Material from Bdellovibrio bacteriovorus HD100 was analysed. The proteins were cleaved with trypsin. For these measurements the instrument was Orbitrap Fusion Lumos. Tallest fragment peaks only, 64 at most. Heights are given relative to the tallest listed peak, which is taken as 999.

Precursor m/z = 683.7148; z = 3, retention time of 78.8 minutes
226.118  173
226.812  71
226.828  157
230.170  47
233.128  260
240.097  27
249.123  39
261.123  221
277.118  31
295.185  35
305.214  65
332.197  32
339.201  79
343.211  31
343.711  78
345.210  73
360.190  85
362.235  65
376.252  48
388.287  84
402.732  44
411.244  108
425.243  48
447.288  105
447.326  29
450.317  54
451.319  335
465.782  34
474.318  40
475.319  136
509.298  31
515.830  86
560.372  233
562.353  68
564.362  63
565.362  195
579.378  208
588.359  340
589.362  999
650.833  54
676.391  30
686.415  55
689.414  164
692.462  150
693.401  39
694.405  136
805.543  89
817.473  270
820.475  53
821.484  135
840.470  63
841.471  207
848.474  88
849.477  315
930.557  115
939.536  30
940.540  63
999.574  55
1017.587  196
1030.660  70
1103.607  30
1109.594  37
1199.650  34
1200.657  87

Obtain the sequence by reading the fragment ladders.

The precursor m/z of 683.7148 at charge 3+ translates to a neutral mass of 2048.123 Da.

y series | from C-terminus | start H2O + H+ (19.018):
y1 451.319: +432.301 = K(+304.21)
y2 565.362: +114.043 = N
y3 694.405: +129.043 = E
y4 841.471: +147.066 = F
y5 940.540: +99.069 = V
y6 1103.607: +163.067 = Y
y7 1200.657: +97.050 = P
Step from the last y ion to MH+: 848.47 = residues not identified by this step

With a proton (1.007) as the starting point, the b ladder from the N-terminus reads:
b1 362.235: +361.228 = G with the terminal +304.21
b2 475.319: +113.084 = L/I
b3 589.362: +114.043 = N
b4 686.415: +97.053 = P
b5 849.477: +163.062 = Y
b7 1109.594: +260.117 = a gap that fits L/I + M(+15.99), or P + Y (order open)

Peptide match (tmtpro)-GINPYPYVFENK(tmtpro); calc. mass 2048.123 Da. Telling L from I takes more than these masses.

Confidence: 99%
Marked peaks: tag ion at 305.21, internal-PYV at 360.19, b1 at 362.24, a2 at 447.33, y1 at 451.32, b2 at 475.32, y2 at 565.36, b3 at 589.36, y3-18 at 676.39, b4 at 686.42, y3 at 694.41, a5 at 821.48, y4 at 841.47, b5 at 849.48, y5 at 940.54, y6 at 1103.61, b7 at 1109.59, y7 at 1200.66
Apparently also in the isolation window: (tmtpro)-AAIEQLSPQLLQK(tmtpro) [z=3] - b2 at 447.29, b3 at 560.37, y2 at 579.38, b4 at 689.41, y3 at 692.46, y4 at 805.54, b5 at 817.47, b6 at 930.56, b7 at 1017.59, y6 at 1030.66